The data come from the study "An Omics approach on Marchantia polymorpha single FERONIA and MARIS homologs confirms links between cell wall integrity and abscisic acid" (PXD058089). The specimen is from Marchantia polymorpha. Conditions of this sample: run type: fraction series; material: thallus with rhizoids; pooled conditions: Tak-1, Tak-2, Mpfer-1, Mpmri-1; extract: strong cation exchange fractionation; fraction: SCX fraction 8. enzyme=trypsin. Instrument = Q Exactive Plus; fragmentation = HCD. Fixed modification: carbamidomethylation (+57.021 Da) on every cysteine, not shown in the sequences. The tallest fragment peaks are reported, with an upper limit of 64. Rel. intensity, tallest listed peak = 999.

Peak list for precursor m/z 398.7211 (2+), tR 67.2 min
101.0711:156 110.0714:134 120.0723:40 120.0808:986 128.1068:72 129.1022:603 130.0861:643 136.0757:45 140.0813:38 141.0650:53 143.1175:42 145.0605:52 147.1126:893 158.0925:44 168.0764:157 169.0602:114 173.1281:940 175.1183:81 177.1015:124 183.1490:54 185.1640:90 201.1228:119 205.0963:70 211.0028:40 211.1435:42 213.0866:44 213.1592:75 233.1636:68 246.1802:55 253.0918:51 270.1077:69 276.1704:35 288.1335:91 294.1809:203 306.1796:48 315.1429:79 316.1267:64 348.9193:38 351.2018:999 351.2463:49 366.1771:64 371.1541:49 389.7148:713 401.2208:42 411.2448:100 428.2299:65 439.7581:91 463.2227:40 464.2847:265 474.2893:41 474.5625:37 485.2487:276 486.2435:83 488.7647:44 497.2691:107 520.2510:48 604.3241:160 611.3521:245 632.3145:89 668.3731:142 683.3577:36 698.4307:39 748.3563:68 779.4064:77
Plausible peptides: {"QGFLGFK": "near certain, 99%"}
Molecular formula: C39H57N9O9 | Monoisotopic mass: 795.4279 Da | Precursor error: -0.3 ppm | Explained intensity: 67% | Cleavages seen: 6 of 6 | Residues whose order the peaks leave open: none
Peaks accounted for: a1 (101.0711), immonium F (120.0808), y1-H2O (129.1022), y1-NH3 (130.0861), y1 (147.1126), a2 (158.0925), b2-H2O (168.0764), b2-NH3 (169.0602), internal-GF-CO (177.1015), internal-GF (205.0963), y2-H2O (276.1704), y2 (294.1809), y5++ (306.1796), b3-H2O (315.1429), b3-NH3 (316.1267), y3 (351.2018), precursor-H2O++ (389.7148), b4-H2O (428.2299), y4 (464.2847), b5-H2O (485.2487), y5 (611.3521), b6-H2O (632.3145), y6 (668.3731)